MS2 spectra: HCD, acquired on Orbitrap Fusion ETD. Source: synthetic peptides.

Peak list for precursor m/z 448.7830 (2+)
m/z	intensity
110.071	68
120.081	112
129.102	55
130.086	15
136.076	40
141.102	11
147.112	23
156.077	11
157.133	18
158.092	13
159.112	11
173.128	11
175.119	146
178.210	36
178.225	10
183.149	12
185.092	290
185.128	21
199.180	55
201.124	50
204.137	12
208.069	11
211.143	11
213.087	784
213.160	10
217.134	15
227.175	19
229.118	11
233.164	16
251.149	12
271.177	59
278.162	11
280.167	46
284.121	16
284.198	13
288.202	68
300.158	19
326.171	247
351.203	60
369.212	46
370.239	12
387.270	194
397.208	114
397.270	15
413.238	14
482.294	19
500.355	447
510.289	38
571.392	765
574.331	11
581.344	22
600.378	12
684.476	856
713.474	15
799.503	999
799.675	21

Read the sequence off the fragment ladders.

With m/z 448.7830 and charge 2+, the precursor has a neutral mass of 895.551 Da.

The y ladder begins at 19.018 (water plus a proton) and is read from the C-terminus:
y1 175.119: +156.101 = R
y2 288.202: +113.083 = L/I
y3 387.270: +99.068 = V
y4 500.355: +113.085 = L/I
y5 571.392: +71.037 = A
y6 684.476: +113.084 = L/I
y7 799.503: +115.027 = D
How far from the last y ion to MH+? 97.06 = P

Starting from a proton (1.007), the b series reads from the N-terminus:
b2 213.087: +212.080 = tentatively D + P, order unknown
b3 326.171: +113.084 = L/I
b4 397.208: +71.037 = A
b5 510.289: +113.081 = L/I
How far from the last b ion to MH+ minus water? 368.26 = a stretch that the mass alone does not identify

The sequence assigned to this spectrum is PDLALVLR, and its computed mass is 895.549 Da. Caveat: nothing in these steps tells L from I.

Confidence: 99%
Annotated peaks:
int LA-CO: 157.133
y_1-NH3: 158.092
y_1: 175.119
a_2: 185.092
int LA: 185.128
int DL-CO: 201.124
b_2: 213.087
int LV: 213.160
int DL: 229.118
y_2-NH3: 271.177
int ALV: 284.198
y_2: 288.202
int DLA: 300.158
b_3: 326.171
a_4: 369.212
y_3: 387.270
b_4: 397.208
int DLAL: 413.238
a_5: 482.294
y_4: 500.355
b_5: 510.289
y_5: 571.392
y_6: 684.476
y_7: 799.503